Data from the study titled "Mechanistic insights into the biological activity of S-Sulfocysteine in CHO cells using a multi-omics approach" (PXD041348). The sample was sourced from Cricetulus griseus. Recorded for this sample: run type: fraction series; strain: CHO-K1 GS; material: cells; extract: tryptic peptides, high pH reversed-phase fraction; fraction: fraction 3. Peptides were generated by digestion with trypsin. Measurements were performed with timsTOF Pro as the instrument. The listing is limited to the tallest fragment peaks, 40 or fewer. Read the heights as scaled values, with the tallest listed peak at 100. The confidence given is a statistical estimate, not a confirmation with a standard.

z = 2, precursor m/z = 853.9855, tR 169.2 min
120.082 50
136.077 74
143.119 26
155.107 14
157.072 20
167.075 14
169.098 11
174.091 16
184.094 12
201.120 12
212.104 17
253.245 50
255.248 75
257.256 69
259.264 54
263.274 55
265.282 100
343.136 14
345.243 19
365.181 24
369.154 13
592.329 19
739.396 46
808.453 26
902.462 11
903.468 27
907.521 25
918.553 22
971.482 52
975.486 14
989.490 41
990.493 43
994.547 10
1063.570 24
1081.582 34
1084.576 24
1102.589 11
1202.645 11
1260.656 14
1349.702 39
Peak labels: 808.453 b4 | 907.521 b5 | 994.547 b6 | 1081.582 b7 | 1349.702 b10 | 1063.570 b7-H2O | 120.082 F immonium
Rank 1: [TMTpro]-LQFDVSSPNGILL - 75% or something else - 25%
Precursor neutral mass: 1705.956 Da